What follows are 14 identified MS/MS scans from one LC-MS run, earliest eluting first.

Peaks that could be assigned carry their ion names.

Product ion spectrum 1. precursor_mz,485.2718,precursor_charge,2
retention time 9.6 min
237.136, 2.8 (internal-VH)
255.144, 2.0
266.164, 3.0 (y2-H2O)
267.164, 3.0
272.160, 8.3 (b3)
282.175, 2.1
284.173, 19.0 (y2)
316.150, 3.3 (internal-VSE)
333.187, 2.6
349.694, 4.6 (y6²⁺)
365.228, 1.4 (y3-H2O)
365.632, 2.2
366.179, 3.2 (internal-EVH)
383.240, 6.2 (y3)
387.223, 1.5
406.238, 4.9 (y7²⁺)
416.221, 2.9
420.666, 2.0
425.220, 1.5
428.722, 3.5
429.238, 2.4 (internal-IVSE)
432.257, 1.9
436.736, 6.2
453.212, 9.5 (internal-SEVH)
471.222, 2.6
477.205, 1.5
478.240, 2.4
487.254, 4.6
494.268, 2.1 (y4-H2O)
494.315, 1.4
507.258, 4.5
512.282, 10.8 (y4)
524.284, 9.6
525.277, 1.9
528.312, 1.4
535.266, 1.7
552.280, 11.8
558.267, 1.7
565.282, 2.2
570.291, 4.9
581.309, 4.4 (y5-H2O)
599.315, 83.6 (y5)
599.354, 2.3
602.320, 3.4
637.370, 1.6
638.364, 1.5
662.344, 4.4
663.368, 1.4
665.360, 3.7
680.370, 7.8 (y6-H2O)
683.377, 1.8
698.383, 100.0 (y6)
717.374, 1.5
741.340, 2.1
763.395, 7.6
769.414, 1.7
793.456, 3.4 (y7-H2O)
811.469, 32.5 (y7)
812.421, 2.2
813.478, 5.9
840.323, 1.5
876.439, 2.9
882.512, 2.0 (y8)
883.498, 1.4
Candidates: {"SAIVSEVHK": "99%"}
PTMs: none | Theoretical neutral mass: 968.5291 Da | Explained intensity: 71% | Observed mass: 968.529 Da | Order taken from the database: H8-K9

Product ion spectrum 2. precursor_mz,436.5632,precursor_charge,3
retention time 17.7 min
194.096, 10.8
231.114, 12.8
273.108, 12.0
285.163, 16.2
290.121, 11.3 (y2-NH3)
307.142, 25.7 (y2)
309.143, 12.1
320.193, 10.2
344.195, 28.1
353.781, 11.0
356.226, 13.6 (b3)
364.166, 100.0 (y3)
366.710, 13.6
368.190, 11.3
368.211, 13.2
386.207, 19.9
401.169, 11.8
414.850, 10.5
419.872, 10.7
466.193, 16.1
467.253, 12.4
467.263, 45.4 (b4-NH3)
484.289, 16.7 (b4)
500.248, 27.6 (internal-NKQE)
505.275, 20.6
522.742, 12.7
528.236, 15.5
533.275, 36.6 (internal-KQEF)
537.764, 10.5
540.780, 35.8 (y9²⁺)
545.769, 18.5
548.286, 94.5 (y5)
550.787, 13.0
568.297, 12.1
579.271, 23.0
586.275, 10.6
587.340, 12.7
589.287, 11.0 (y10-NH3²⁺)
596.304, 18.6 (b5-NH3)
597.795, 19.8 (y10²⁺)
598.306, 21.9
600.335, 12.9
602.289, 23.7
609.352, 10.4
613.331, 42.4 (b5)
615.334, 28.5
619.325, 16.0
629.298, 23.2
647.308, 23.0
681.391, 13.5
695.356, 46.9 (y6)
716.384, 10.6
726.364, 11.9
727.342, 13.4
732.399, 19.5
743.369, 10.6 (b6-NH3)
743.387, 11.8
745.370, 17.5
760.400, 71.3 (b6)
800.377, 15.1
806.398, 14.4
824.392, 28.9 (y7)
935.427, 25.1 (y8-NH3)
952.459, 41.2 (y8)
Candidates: {"LNKQEFIAGC[Carbamidomethyl]K": "99%"}
PTMs: carbamidomethylation on C10 | Theoretical neutral mass: 1306.6704 Da | Explained intensity: 52% | Observed mass: 1306.668 Da | Order taken from the database: I7-A8, C10-K11

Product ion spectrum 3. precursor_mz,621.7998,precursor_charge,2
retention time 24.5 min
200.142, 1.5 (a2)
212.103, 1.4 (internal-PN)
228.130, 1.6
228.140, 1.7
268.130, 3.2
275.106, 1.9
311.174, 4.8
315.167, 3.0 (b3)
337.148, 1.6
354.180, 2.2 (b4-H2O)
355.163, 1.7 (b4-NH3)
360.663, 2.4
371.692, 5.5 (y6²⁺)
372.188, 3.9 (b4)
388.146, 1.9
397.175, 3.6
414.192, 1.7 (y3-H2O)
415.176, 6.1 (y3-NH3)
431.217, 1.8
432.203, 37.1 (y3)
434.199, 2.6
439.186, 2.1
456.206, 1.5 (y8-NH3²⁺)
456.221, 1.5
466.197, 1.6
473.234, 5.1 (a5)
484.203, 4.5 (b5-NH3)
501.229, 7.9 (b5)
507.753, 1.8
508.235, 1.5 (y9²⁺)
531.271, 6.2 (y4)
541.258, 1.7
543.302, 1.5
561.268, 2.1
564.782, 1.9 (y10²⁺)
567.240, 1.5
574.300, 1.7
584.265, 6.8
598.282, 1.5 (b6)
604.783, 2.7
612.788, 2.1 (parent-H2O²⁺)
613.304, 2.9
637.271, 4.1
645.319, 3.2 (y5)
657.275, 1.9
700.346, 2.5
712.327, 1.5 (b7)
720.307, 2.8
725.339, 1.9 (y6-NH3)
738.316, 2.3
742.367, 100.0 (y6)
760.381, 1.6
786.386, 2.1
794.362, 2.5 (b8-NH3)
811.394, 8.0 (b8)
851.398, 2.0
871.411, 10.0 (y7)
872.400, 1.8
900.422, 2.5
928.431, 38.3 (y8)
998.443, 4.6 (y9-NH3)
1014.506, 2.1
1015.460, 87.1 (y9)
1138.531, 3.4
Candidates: {"NISGEPNVPC[Carbamidomethyl]R": "99%"}
PTMs: carbamidomethylation on C10 | Theoretical neutral mass: 1241.5823 Da | Explained intensity: 81% | Observed mass: 1241.585 Da | Order taken from the database: P9-R11

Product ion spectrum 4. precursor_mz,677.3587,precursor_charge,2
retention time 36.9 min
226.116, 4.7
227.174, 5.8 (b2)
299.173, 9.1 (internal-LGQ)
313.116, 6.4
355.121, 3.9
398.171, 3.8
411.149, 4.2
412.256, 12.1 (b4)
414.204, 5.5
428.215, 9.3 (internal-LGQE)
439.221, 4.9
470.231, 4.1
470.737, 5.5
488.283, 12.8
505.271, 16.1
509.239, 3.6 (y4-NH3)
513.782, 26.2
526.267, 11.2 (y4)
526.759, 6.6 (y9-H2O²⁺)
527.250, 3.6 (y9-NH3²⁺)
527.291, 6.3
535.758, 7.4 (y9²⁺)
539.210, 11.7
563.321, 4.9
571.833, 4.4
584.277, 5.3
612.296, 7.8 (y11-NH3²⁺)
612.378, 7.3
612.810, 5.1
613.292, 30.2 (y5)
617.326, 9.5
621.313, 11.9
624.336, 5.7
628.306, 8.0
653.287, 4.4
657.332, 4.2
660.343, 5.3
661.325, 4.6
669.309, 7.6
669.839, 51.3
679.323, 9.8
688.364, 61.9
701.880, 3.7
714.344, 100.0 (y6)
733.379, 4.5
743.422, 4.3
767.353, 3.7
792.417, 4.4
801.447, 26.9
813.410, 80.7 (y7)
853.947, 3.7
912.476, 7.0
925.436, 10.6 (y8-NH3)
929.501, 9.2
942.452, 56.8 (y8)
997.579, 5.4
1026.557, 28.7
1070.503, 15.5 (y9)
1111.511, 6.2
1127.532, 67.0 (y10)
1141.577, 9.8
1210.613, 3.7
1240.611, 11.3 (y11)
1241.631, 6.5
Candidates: {"ILGQEVTSSYTR": "99%"}
PTMs: none | Theoretical neutral mass: 1352.6936 Da | Explained intensity: 50% | Observed mass: 1352.703 Da | Order taken from the database: S9-R12

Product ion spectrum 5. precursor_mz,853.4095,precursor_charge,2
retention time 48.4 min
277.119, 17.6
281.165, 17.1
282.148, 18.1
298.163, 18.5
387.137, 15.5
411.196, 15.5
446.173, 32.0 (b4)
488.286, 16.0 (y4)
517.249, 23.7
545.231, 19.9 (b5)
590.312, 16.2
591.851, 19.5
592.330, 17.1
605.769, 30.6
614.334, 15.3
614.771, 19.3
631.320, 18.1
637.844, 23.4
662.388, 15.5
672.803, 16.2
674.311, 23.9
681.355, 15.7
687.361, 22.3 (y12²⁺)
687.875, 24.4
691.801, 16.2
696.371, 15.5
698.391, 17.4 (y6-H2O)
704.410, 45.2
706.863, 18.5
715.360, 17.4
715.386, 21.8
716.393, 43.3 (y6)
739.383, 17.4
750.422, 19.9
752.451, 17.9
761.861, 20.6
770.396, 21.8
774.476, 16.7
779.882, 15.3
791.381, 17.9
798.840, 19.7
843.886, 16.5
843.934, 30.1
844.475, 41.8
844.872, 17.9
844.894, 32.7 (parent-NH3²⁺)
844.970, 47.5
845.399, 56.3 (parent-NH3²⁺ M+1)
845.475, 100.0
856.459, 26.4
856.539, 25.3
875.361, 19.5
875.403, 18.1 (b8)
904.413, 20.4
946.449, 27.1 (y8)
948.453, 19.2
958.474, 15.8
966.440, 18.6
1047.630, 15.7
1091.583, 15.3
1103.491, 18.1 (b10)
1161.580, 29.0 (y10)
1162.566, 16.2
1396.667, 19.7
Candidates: {"C[Carbamidomethyl]GDLVSKDDIDEALR": "99%"}
PTMs: carbamidomethylation on C1 | Theoretical neutral mass: 1704.7989 Da | Explained intensity: 22% | Observed mass: 1704.804 Da | Order taken from the database: C1-D3, S6-K7, E12-R15

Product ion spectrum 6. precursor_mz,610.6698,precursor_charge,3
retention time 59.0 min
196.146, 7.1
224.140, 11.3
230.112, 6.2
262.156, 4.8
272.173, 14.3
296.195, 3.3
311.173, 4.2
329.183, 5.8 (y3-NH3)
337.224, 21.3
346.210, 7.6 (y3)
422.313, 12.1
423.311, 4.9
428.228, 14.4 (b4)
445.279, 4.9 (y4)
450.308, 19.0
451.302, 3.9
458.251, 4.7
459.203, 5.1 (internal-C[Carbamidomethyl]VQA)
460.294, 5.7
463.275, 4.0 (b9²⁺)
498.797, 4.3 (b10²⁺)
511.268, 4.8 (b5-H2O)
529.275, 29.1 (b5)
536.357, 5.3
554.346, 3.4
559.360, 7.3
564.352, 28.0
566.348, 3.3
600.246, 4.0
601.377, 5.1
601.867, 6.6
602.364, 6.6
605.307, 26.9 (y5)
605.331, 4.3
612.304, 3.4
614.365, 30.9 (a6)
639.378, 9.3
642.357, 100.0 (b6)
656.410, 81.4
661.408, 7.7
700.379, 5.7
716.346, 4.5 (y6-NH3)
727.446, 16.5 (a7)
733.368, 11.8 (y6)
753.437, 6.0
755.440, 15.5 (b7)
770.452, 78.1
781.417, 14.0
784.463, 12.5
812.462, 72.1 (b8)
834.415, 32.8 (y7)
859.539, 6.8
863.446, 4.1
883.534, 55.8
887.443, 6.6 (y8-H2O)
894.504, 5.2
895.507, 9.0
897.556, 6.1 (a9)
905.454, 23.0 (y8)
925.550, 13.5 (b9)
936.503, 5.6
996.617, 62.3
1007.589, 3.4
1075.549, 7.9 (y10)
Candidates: {"RVGDTLIGLATQC[Carbamidomethyl]VQAK": "99%"}
PTMs: carbamidomethylation on C13 | Theoretical neutral mass: 1828.9829 Da | Explained intensity: 44% | Observed mass: 1828.988 Da | Order taken from the database: R1-D4, Q15-K17

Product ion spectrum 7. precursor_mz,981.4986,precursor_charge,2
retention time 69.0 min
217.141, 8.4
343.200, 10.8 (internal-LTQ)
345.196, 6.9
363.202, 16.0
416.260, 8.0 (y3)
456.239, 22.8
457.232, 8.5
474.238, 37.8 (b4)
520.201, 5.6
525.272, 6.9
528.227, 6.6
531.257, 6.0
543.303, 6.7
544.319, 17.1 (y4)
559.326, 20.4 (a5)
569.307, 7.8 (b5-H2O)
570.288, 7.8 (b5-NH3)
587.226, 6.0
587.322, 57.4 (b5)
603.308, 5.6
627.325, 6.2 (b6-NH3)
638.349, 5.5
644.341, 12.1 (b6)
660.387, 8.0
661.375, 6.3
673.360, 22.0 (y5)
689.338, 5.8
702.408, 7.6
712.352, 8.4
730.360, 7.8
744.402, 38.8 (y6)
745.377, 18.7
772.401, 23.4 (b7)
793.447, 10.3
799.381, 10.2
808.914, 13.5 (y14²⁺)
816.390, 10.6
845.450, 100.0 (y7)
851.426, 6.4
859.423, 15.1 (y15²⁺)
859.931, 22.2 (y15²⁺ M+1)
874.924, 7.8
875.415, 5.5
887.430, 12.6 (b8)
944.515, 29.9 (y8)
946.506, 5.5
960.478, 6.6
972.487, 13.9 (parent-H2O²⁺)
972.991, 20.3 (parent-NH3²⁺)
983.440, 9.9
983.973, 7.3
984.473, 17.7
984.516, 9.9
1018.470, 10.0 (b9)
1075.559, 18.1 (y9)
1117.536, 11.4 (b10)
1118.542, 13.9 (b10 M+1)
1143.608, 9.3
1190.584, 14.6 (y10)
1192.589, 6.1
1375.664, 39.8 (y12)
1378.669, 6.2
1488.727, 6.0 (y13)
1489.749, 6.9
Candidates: {"MLTQIGQDMVTAEQQIR": "99%"}
PTMs: none | Theoretical neutral mass: 1960.9710 Da | Explained intensity: 66% | Observed mass: 1960.983 Da | Order taken from the database: M1-L2, Q15-R17

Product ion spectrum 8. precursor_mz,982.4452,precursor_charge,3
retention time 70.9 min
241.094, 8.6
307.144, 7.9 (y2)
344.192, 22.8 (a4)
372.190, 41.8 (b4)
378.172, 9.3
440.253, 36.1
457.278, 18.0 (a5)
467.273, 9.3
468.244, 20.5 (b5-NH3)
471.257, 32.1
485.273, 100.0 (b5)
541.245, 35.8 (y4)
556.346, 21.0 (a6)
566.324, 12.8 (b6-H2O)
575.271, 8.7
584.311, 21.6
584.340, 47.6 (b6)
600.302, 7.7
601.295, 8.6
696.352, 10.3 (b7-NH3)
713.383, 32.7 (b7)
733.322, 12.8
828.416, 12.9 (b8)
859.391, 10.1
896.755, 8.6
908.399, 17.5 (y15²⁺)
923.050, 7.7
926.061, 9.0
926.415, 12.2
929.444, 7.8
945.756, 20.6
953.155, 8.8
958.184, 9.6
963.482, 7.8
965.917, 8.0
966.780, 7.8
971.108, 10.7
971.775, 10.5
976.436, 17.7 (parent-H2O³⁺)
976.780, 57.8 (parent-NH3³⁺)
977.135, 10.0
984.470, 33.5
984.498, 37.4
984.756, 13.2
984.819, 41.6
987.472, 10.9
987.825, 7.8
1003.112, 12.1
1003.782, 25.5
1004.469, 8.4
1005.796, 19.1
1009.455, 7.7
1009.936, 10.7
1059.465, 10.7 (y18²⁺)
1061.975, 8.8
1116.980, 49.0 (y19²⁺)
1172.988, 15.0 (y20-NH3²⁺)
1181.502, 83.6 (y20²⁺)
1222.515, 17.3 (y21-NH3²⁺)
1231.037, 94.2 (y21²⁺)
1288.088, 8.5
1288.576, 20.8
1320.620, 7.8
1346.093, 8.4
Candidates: {"IGSNIVEDTSNGFFMNANHQIDYAC[Carbamidomethyl]K": "90%"}
PTMs: carbamidomethylation on C25 | Theoretical neutral mass: 2944.3120 Da | Explained intensity: 56% | Observed mass: 2944.314 Da | Order taken from the database: I1-N4, T9-N11, G12-D22, Y23-A24, C25-K26

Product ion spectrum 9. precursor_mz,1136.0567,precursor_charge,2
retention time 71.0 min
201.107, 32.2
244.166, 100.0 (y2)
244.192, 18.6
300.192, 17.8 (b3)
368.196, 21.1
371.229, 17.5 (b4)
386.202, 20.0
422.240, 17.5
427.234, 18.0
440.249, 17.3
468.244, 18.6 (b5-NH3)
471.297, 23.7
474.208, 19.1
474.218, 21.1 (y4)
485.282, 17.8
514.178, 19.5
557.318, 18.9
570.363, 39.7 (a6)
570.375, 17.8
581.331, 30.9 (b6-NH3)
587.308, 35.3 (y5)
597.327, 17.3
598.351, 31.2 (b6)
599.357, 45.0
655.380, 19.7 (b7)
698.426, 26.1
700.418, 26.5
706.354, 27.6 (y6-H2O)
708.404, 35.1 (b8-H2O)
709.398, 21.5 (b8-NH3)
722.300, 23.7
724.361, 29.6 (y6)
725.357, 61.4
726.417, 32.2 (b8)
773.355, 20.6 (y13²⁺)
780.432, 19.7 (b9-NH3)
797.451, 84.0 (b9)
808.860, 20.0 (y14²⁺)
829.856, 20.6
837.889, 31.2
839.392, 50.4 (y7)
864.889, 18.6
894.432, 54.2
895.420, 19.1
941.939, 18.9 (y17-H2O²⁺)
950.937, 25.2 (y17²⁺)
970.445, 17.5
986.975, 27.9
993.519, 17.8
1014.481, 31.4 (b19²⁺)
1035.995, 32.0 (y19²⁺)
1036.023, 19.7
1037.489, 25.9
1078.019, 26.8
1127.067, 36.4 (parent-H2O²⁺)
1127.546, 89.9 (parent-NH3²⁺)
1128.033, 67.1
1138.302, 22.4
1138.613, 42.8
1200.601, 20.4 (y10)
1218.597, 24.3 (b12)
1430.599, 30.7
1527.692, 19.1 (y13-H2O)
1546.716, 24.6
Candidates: {"SLVANLGAANC[Carbamidomethyl]FTIDHLDDPK": "99%"}
PTMs: carbamidomethylation on C11 | Theoretical neutral mass: 2270.1001 Da | Explained intensity: 51% | Observed mass: 2270.099 Da | Order taken from the database: S1-L2, N5-L6, N10-C11, T13-I14, P20-K21

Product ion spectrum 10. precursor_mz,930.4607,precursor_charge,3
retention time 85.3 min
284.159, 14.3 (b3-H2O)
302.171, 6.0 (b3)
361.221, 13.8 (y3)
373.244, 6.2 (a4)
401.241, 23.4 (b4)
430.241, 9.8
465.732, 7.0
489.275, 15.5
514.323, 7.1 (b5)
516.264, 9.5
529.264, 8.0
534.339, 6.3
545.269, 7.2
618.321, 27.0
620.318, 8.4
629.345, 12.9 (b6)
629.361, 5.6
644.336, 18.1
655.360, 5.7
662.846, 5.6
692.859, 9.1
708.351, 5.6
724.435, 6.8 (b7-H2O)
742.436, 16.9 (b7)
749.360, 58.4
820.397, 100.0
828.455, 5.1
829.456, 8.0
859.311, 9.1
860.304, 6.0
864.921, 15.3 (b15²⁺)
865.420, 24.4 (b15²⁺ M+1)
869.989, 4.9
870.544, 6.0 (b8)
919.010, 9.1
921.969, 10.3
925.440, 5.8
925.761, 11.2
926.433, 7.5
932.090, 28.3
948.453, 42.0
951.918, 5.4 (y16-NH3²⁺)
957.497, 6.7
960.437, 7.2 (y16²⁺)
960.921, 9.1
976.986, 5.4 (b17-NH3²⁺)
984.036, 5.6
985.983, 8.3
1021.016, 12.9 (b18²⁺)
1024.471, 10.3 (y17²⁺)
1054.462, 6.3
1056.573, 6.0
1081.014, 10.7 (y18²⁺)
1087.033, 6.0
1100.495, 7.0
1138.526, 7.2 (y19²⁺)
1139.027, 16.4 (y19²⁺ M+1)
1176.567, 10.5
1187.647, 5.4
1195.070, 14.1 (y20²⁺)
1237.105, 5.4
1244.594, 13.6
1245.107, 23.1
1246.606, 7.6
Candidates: {"STIVLDIKPWDDETDLQAMEKSVR": "90%"}
PTMs: none | Theoretical neutral mass: 2788.3953 Da | Explained intensity: 30% | Observed mass: 2788.360 Da | Order taken from the database: S1-I3, P9-D15, L16-A18, M19-K21, S22-R24

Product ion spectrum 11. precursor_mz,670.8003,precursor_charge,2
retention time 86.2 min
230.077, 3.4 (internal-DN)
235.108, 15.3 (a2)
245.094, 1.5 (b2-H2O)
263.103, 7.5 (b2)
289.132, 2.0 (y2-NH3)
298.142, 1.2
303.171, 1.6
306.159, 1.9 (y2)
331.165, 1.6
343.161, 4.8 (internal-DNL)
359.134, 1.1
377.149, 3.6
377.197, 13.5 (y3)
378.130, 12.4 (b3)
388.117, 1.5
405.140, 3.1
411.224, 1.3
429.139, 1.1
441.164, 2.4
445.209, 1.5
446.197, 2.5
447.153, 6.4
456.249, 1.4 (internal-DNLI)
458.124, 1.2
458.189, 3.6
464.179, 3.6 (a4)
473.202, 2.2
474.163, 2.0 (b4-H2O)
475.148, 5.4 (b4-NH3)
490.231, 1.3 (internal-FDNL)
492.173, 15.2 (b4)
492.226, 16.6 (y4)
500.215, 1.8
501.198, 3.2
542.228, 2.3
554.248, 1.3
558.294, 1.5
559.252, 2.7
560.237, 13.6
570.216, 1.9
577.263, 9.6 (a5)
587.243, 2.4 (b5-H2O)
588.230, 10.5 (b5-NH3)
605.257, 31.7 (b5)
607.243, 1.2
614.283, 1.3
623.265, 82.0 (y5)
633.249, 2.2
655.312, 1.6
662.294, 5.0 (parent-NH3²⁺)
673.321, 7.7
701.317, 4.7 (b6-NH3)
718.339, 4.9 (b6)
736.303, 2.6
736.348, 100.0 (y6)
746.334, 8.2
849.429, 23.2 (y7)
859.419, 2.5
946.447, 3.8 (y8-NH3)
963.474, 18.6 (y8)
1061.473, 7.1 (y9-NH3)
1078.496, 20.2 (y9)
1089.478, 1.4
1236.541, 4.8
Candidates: {"DFDNLIMDAMR": "99%"}
PTMs: none | Theoretical neutral mass: 1339.5901 Da | Explained intensity: 82% | Observed mass: 1339.586 Da | Order taken from the database: D1-F2, M10-R11

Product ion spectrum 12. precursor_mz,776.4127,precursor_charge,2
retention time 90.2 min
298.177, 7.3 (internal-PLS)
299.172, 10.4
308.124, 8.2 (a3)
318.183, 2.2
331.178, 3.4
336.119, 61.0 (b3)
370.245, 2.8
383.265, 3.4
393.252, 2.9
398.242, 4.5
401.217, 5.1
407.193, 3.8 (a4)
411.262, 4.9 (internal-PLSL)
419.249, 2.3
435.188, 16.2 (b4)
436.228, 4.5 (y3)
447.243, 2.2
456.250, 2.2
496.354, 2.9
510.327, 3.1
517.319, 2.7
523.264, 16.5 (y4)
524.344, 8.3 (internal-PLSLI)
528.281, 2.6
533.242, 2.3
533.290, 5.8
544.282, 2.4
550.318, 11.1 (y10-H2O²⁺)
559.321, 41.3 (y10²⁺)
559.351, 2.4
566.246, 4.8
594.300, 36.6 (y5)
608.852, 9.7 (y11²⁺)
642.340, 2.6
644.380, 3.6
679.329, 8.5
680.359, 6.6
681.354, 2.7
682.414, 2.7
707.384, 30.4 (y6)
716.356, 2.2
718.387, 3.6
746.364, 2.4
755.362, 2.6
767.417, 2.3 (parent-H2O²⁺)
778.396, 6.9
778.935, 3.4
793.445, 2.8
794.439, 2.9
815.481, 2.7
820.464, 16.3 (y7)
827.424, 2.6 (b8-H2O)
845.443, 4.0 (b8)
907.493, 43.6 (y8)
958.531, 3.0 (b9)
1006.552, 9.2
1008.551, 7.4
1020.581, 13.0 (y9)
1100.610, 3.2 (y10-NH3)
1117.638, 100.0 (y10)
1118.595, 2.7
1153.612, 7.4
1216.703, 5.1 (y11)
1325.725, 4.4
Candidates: {"DGYVPLSLIASFNR": "99%"}
PTMs: none | Theoretical neutral mass: 1550.8093 Da | Explained intensity: 74% | Observed mass: 1550.811 Da | Order taken from the database: D1-Y3, F12-R14
Another precursor seems to contribute: VQAVFVNIFGGIMR/2 at m/z 775.92, with 299.172 b3; 398.242 b4; 533.290 y5; 644.380 b6; 680.359 y6; 793.445 y7; 1006.552 y9; 1153.612 y10

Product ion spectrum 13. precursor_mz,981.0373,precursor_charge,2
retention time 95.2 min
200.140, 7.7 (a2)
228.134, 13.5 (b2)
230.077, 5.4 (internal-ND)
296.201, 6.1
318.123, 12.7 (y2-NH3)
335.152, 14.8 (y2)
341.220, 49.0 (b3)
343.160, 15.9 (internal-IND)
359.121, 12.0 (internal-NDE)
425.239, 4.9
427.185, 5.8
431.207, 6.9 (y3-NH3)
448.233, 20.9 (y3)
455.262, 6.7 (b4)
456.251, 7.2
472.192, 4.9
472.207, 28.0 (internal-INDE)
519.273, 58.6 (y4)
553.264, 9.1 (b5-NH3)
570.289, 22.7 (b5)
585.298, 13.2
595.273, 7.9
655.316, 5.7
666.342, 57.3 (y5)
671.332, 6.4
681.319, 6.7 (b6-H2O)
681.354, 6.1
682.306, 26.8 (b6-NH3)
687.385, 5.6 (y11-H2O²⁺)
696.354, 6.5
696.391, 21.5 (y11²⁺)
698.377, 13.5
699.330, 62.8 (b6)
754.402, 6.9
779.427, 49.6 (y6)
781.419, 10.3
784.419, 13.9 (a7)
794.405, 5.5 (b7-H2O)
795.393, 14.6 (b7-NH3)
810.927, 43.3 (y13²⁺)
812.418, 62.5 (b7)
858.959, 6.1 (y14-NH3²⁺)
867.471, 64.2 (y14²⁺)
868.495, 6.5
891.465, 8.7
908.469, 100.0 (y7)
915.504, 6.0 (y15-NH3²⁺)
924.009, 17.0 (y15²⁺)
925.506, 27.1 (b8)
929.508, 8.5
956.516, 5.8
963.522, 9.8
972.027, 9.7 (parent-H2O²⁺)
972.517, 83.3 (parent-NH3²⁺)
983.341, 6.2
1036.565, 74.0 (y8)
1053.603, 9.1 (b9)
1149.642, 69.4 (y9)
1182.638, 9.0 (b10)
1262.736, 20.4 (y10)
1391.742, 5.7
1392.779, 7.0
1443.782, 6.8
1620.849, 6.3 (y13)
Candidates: {"NLINDEILKELFALC[Carbamidomethyl]R": "99%"}
PTMs: carbamidomethylation on C15 | Theoretical neutral mass: 1960.0452 Da | Explained intensity: 87% | Observed mass: 1960.060 Da | Order taken from the database: C15-R16

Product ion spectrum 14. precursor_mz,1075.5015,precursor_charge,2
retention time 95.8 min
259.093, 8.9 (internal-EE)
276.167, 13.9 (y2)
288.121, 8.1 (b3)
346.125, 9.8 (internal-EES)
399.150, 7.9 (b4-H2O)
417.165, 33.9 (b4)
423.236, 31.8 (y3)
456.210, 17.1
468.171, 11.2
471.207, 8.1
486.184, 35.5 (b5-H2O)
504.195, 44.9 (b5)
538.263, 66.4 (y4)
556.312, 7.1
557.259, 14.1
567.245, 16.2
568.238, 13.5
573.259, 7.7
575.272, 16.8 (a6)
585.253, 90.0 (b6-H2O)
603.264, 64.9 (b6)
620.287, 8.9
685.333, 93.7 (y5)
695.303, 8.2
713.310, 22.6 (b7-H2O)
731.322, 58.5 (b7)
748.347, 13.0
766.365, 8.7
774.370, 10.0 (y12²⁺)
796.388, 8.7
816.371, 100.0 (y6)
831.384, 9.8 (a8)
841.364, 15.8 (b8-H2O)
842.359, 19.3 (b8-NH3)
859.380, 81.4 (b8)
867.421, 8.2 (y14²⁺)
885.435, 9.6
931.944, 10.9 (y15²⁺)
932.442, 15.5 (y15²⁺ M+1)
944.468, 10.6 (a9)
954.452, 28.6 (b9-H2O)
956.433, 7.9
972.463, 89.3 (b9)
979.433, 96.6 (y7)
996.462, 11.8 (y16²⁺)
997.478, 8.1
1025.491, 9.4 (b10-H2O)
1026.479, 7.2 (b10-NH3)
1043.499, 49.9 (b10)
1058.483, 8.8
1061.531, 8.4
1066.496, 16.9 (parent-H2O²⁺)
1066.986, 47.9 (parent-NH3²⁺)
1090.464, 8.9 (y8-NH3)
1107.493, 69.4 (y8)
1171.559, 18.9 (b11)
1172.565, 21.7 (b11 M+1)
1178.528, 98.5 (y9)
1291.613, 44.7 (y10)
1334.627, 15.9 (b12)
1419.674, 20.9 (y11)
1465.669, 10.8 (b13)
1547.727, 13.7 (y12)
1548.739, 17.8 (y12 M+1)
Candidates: {"SAEESVQQLAQYMFDFTR": "99%"}
PTMs: none | Theoretical neutral mass: 2148.9786 Da | Explained intensity: 90% | Observed mass: 2148.988 Da | Order taken from the database: S1-A2, T17-R18

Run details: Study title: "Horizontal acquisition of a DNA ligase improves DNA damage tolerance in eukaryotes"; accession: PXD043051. The sample material stems from Adineta vaga. Sample details: material: whole animal soluble protein extract. Digestion of the proteins employed trypsin. Mass spectrometer: timsTOF Pro.